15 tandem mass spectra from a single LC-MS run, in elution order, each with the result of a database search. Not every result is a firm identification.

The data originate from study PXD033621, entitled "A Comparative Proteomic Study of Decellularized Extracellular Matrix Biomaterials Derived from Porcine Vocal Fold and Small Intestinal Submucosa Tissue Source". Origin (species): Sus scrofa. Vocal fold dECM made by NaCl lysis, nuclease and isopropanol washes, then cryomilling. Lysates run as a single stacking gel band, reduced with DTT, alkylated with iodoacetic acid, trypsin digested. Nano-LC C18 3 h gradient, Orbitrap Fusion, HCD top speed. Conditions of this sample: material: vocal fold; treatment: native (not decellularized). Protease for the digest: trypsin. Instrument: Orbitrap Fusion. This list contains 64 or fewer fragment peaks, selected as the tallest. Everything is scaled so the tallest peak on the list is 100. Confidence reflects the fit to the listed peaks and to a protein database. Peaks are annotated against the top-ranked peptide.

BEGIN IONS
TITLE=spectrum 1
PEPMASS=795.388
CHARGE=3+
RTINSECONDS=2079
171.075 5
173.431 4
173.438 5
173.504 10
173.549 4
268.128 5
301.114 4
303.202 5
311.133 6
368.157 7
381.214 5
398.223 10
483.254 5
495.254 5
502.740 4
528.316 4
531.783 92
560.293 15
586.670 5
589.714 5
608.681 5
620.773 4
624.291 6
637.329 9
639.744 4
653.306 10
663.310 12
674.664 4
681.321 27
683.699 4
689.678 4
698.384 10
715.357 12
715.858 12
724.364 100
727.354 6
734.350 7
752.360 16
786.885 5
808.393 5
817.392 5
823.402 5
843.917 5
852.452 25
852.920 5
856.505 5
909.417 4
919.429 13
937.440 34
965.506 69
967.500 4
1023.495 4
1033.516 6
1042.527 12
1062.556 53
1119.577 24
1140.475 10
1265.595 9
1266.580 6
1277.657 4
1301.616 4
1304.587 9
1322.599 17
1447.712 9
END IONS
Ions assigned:
y16 2+: 724.364
y11 2+: 531.783
y10: 965.506
y11: 1062.556
b11: 937.440
b8: 681.321
y9: 852.452
y12: 1119.577
b16: 1322.599
b9: 752.360
y12 2+: 560.293
b11-H2O: 919.429
b8-H2O: 663.310
y16-NH3 2+: 715.858
y16-H2O 2+: 715.357
y23 2+: 1042.527
y7: 698.384
y8 2+: 398.223
y16: 1447.712
b16-H2O: 1304.587
b9-H2O: 734.350
y23-H2O 2+: 1033.516
int P(+15.99)G: 171.075
y19-NH3 2+: 843.917
y10 2+: 483.254
y3: 303.202
y18-NH3 2+: 808.393
int PP(+15.99)GI: 381.214
int GPP(+15.99): 268.128
y5: 528.316
b4: 301.114
y14: 1277.657
First choice: GEGGPP(+15.99)GIAGQP(+15.99)GGTGPP(+15.99)GPP(+15.99)GPQGVK
P(correct): 70%
Not ruled out: something else 30%

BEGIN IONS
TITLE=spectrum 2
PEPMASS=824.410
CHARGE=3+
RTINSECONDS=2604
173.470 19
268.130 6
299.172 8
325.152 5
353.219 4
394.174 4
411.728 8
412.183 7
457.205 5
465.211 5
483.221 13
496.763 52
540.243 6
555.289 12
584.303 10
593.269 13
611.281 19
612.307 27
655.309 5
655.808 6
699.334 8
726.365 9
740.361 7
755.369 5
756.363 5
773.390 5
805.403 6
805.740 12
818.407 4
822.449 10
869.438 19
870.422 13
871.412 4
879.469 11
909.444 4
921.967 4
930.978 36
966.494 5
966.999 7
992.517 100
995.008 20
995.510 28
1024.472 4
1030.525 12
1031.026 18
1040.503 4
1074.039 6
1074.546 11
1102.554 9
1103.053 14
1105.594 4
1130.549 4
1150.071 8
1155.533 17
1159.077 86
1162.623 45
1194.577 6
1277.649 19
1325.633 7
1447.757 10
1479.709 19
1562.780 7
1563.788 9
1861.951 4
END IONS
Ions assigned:
b17-NH3 2+: 995.510
b17-H2O 2+: 995.008
b15 2+: 869.438
y17 2+: 1031.026
y16 2+ isotope: 966.999
y16 2+: 966.494
prec-NH3 3+: 818.407
First choice: YFVEETVEVIRNNGSRLQC(+58.01)R picked at isotope +1
P(correct): 30%
Not ruled out: something else 70%

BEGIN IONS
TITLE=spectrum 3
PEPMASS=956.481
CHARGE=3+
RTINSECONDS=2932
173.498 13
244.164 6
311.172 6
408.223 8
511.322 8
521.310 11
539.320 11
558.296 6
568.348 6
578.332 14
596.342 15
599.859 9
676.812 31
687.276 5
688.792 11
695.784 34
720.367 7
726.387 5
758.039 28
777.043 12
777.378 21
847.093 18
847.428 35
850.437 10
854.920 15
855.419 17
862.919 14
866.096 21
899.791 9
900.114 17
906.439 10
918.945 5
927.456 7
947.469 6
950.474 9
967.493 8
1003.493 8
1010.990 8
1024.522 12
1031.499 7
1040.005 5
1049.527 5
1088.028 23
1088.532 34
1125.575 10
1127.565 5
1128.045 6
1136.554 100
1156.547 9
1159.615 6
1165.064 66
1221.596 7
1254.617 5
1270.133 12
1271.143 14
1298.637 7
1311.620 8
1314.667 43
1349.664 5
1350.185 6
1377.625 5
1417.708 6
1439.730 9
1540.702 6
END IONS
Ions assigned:
y26 2+: 1136.554
y27 2+: 1165.064
y25 2+ isotope: 1088.532
y25 2+: 1088.028
y30 3+: 866.096
y19 2+ isotope: 855.419
b7: 596.342
y19 2+: 854.920
b20-H2O 2+: 862.919
b7-H2O: 578.332
y12: 1024.522
y29 2+: 1270.133
b6-H2O: 521.310
b6: 539.320
y13: 1125.575
prec-H2O 3+: 950.474
y27-NH3 2+: 1156.547
y16: 1439.730
a6: 511.322
b5-H2O: 408.223
y11: 967.493
y15: 1311.620
y28 2+: 1221.596
y30 2+: 1298.637
y16 2+: 720.367
y24 2+: 1031.499
a7: 568.348
b14: 1159.615
y26-NH3 2+: 1128.045
b4-H2O: 311.172
a3: 244.164
y6: 558.296
y14: 1254.617
y21 2+: 918.945
y26-H2O 2+: 1127.565
y8: 726.387
First choice: GLTGPIGPP(+15.99)GPAGAPGDKGETGPSGPAGPTGAR
P(correct): 65%
Not ruled out: GLTGPIGPPGP(+15.99)AGAPGDKGETGPSGPAGPTGAR 5%; something else 30%

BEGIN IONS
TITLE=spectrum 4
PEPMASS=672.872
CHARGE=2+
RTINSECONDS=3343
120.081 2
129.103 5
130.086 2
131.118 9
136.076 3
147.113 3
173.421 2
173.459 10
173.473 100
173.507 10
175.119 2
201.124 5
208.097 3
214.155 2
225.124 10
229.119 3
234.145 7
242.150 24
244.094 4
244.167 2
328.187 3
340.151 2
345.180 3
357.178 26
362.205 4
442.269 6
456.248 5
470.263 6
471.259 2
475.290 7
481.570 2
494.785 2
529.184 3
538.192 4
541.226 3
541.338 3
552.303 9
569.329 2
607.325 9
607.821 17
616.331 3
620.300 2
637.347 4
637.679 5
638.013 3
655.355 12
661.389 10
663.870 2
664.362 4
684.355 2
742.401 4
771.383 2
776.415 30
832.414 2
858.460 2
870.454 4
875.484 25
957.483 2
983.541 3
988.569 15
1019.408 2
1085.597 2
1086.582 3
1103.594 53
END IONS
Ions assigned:
y9: 1103.594
y6: 776.415
b3: 357.178
y7: 875.484
b2: 242.150
y10-NH3 2+: 607.821
y8: 988.569
y5: 661.389
b2-NH3: 225.124
y10-H2O 2+: 607.325
y9 2+: 552.303
y4: 475.290
y2: 234.145
b4: 470.263
a4: 442.269
int QDLV: 456.248
int DL-CO: 201.124
y1-H2O: 129.103
int QD: 244.094
b7: 870.454
prec-NH3 2+: 664.362
y3: 362.205
y10 2+: 616.331
int DL: 229.119
b8: 983.541
y1: 147.113
int DLV: 328.187
y3-NH3: 345.180
a5: 541.338
b3-NH3: 340.151
y8 2+: 494.785
b6: 684.355
b5: 569.329
y1-NH3: 130.086
a2: 214.155
prec-H2O 2+: 663.870
y7-NH3: 858.460
First choice: LQDLVDK(+58.01)LQSK
P(correct): 75%
Not ruled out: something else 25%

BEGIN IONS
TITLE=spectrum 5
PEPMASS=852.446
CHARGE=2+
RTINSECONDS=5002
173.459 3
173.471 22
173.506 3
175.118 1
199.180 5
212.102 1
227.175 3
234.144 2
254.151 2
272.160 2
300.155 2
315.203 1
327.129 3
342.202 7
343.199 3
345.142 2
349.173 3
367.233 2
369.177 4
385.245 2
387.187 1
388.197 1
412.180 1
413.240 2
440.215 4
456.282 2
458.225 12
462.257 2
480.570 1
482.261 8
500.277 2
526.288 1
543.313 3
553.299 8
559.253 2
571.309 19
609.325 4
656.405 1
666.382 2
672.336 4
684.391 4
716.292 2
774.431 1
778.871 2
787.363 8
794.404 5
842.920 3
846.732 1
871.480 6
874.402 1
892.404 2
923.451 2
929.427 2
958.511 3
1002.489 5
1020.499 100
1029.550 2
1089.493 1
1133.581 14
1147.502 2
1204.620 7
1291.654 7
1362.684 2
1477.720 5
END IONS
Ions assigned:
y9: 1020.499
b6: 571.309
y10: 1133.581
b5-H2O: 482.261
b6-H2O: 553.299
y12: 1291.654
y11: 1204.620
b3: 342.202
y14: 1477.720
y7: 794.404
a2: 199.180
y9-H2O: 1002.489
int PEGQFI: 672.336
y5: 609.325
b7: 684.391
a6: 543.313
int ASAI: 343.199
b2: 227.175
y3: 349.173
y13: 1362.684
int N(+0.98)ASA: 345.142
b4: 413.240
int LN(+0.98)A: 300.155
int PEGQF: 559.253
a4: 385.245
y8: 923.451
b7-H2O: 666.382
b5: 500.277
y4: 462.257
int SAI-H2O: 254.151
y2: 234.144
int SAI: 272.160
int LN(+0.98)AS: 387.187
int PEGQ: 412.180
First choice: ILN(+0.98)ASAIPEGQFIDSK
P(correct): 99%
Not ruled out: nothing close

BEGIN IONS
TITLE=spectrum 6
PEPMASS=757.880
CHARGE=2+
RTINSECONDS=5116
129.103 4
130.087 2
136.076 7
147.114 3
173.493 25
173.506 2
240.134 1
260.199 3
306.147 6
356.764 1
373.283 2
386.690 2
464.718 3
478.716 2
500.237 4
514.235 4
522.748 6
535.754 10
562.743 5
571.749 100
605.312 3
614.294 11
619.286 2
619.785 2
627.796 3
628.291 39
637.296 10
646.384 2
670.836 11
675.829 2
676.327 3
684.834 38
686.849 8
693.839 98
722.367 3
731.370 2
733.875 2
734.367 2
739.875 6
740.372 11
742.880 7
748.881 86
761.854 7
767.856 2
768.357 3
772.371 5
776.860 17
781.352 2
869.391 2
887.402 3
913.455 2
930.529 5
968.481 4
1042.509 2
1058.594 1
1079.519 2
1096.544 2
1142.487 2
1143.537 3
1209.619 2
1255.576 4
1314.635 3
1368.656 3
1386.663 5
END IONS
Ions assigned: nothing assigned
First choice: no peptide assigned

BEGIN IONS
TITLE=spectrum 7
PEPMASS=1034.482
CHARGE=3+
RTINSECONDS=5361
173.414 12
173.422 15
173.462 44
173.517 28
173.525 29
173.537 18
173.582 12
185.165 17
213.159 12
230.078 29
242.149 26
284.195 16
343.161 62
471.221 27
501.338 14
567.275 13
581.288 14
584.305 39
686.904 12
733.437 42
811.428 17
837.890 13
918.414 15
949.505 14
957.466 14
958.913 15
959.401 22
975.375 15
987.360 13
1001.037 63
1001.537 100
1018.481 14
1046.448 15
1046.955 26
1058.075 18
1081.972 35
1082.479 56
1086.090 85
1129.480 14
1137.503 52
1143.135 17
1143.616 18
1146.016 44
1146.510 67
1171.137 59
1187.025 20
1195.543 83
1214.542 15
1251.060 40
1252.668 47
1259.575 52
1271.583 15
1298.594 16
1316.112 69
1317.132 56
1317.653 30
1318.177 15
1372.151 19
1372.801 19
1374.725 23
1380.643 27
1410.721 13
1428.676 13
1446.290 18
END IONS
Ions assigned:
y20 2+: 1195.543
y22 2+: 1316.112
y19 2+ isotope: 1146.510
b3: 343.161
y18 2+ isotope: 1082.479
y19-NH3 2+: 1137.503
y21 2+: 1259.575
y19 2+: 1146.016
y21-NH3 2+: 1251.060
b5: 584.305
y18 2+: 1081.972
b2: 230.078
b4: 471.221
y17 2+ isotope: 1046.955
y20-NH3 2+: 1187.025
b7: 811.428
y17 2+: 1046.448
y4: 501.338
b5-NH3: 567.275
First choice: NDLQLQVQAEQDN(+0.98)LNDAEERC(+58.01)DQLIK
P(correct): 45%
Not ruled out: NDLQLQVQAEQDNLN(+0.98)DAEERC(+58.01)DQLIK 35%; something else 20%

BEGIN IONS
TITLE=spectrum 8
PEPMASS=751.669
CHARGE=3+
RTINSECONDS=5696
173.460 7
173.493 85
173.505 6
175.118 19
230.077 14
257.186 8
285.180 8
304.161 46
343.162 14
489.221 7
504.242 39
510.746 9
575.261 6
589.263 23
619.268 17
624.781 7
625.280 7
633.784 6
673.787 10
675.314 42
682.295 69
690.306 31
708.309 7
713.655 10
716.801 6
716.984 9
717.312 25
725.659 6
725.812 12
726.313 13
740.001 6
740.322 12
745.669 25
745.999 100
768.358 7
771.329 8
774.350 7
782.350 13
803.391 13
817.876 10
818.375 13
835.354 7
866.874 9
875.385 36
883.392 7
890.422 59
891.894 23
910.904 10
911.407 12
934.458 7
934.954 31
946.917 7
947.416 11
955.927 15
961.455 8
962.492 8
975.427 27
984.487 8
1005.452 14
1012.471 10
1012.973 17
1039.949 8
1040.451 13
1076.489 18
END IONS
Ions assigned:
prec-NH3 3+: 745.999
y8: 890.422
y2: 304.161
y18 3+: 675.314
y4: 504.242
y6: 690.306
prec-H2O 3+: 745.669
y16 2+: 891.894
y1: 175.118
y10: 1076.489
y18 2+ isotope: 1012.973
y5: 619.268
y17 2+: 955.927
b2: 230.077
b3: 343.162
y9: 1005.452
y7: 803.391
y17-NH3 2+: 947.416
y19 3+: 713.655
y18 2+: 1012.471
y14 2+: 771.329
y17-H2O 2+: 946.917
y15 2+: 835.354
y16-NH3 2+: 883.392
First choice: NDLQLQVQAEADSLADAEER with a calcium ion in place of two protons (+37.947 Da) (unlocalised)
P(correct): 90%
Not ruled out: nothing close

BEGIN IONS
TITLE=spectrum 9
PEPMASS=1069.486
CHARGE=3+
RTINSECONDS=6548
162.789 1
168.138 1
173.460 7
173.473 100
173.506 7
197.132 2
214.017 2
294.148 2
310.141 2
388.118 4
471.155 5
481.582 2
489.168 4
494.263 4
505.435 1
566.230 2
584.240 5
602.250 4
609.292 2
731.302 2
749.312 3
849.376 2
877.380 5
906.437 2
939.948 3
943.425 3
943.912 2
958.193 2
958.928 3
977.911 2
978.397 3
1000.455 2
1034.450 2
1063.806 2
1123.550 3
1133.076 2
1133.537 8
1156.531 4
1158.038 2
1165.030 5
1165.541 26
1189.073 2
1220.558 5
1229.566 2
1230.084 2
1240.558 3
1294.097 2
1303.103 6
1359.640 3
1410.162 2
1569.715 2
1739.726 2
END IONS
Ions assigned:
y21 2+: 1165.541
y21-CH4SO 2+: 1133.537
y23 2+: 1303.103
b4-H2O: 471.155
b5-H2O: 584.240
b7: 877.380
y22-H2O 2+: 1220.558
b5: 602.250
y4: 494.263
b4: 489.168
b3: 388.118
y21-H2O 2+: 1156.531
b6: 749.312
y10: 1240.558
y24 2+: 1359.640
y17 2+: 943.425
y23-H2O 2+: 1294.097
prec-NH3 3+: 1063.806
y5: 609.292
y25 2+: 1410.162
y22 2+: 1229.566
b6-H2O: 731.302
y2: 294.148
y15 2+: 849.376
First choice: C(+58.01)PETLFQPSFIGMESAGIHETTYN(+0.98)SIM(+15.99)K
P(correct): 90%
Not ruled out: nothing close

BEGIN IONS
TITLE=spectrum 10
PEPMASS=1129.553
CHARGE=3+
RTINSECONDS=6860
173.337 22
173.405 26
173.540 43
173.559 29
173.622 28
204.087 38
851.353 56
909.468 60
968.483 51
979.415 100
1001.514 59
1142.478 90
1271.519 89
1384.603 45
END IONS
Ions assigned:
y9: 979.415
y10: 1142.478
y11: 1271.519
b19 2+: 909.468
b21 2+: 1001.514
y7: 851.353
y12: 1384.603
First choice: VLGAHIIGP(+15.99)GAGEMINEAALALEYGASC(+58.01)EDIAR picked at isotope +1
P(correct): 50%
Not ruled out: VLGAHIIGPGAGEM(+15.99)INEAALALEYGASC(+58.01)EDIAR picked at isotope +1 5%; something else 45%

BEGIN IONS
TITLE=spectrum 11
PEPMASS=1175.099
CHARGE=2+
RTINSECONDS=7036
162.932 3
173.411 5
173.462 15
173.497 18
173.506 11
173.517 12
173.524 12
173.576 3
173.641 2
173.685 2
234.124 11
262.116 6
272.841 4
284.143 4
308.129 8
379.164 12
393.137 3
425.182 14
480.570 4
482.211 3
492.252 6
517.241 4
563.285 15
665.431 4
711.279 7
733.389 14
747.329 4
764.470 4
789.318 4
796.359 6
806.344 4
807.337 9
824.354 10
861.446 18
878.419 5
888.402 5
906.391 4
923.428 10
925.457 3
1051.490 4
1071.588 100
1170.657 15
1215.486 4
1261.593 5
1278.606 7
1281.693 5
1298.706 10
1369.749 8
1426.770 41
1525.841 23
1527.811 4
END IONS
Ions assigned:
y11: 1071.588
y15: 1426.770
y16: 1525.841
y9: 861.446
y12: 1170.657
y5: 563.285
b3: 425.182
y7: 733.389
y3: 379.164
a2: 234.124
b9: 923.428
b8: 824.354
y13: 1298.706
b8-NH3: 807.337
y14: 1369.749
y2: 308.129
b13: 1278.606
b7: 711.279
b2: 262.116
y4: 492.252
a8: 796.359
y13-NH3: 1281.693
b13-NH3: 1261.593
b9-NH3: 906.391
b8-H2O: 806.344
b11: 1051.490
b4: 482.211
int YGGN(+0.98): 393.137
First choice: NFYGGN(+0.98)GIVGAQVPLGAGIALAC(+58.01)K
P(correct): 95%
Not ruled out: nothing close

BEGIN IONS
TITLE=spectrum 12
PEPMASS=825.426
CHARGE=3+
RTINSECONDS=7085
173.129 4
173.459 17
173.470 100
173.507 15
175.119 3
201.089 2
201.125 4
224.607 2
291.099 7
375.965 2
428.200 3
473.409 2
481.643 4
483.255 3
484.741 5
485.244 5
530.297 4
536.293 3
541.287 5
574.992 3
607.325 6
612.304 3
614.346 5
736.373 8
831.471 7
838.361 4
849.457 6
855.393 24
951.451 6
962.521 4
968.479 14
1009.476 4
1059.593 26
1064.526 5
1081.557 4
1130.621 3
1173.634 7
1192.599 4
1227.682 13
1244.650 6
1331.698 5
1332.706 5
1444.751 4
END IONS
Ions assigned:
y10: 1059.593
y7: 736.373
y11: 1173.634
y8: 849.457
y6: 607.325
y12: 1244.650
y13 isotope: 1332.706
y13: 1331.698
y9: 962.521
y14: 1444.751
y10 2+: 530.297
y2-NH3: 201.125
y5: 536.293
First choice: KEEPTSDQIISANPLLEAFGNAK picked at isotope +2
P(correct): 90%
Not ruled out: nothing close

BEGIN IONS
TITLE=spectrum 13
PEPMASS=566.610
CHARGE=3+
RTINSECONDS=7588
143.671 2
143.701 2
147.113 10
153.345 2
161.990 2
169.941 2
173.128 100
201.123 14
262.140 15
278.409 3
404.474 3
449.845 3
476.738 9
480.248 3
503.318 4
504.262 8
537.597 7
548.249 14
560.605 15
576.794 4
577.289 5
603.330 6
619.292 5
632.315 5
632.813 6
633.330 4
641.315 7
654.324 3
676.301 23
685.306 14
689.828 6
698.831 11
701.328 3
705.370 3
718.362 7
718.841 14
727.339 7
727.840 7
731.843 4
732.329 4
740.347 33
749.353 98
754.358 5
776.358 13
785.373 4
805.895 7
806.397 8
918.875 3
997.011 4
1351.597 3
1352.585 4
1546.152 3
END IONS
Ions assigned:
a2: 173.128
y13 2+: 749.353
y13-H2O 2+: 740.347
prec-H2O 3+: 560.605
y2: 262.140
b2: 201.123
y12 2+: 698.831
y1: 147.113
y4: 504.262
y14 2+ isotope: 806.397
y14 3+: 537.597
y11 2+: 641.315
y6: 718.362
y14 2+: 805.895
y5: 603.330
y12-H2O 2+: 689.828
y11-H2O 2+ isotope: 632.813
y11-H2O 2+: 632.315
y6-NH3: 701.328
First choice: SLTDELALVDVLEDK and a calcium ion in place of two protons (+37.947 Da), position not fixed by the fragments
P(correct): 90%
Not ruled out: nothing close

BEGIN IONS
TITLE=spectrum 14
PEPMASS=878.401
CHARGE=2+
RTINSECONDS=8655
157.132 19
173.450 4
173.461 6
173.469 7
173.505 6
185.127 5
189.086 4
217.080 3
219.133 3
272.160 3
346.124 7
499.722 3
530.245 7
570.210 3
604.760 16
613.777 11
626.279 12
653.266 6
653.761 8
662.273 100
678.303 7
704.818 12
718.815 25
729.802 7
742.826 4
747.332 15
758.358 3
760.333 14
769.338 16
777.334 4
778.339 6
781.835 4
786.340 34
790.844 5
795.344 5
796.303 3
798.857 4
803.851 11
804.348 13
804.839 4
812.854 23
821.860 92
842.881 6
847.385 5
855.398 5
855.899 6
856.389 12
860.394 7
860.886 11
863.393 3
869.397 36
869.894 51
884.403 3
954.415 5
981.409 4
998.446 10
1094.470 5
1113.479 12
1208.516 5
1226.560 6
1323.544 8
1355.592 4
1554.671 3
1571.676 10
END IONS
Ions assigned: nothing assigned
First choice: no peptide assigned

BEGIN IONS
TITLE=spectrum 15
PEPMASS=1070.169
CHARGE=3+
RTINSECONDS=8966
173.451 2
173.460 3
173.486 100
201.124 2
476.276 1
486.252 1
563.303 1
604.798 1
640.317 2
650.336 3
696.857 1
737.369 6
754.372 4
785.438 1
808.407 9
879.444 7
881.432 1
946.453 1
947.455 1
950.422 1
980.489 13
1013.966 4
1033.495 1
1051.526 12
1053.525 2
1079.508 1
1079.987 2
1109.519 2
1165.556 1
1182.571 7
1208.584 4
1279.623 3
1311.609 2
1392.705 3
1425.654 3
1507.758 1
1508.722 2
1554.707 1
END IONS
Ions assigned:
y10: 980.489
y11: 1051.526
y8: 808.407
y9: 879.444
y12: 1182.571
y7: 737.369
b16 2+: 1013.966
b9: 1208.584
b12 2+: 754.372
y14: 1425.654
b10: 1279.623
b11: 1392.705
y6: 650.336
b10 2+: 640.317
y13: 1311.609
b8: 1109.519
a2: 201.124
y15: 1554.707
y5: 563.303
b9 2+: 604.798
b7 isotope: 947.455
b11 2+: 696.857
b4: 486.252
b6: 785.438
b7: 946.453
y4: 476.276
First choice: DIKEK(+58.01)LC(+58.01)YVALDFENEMATAASSSSLEK
P(correct): 60%
Not ruled out: DIK(+58.01)EKLC(+58.01)YVALDFENEMATAASSSSLEK 10%; something else 30%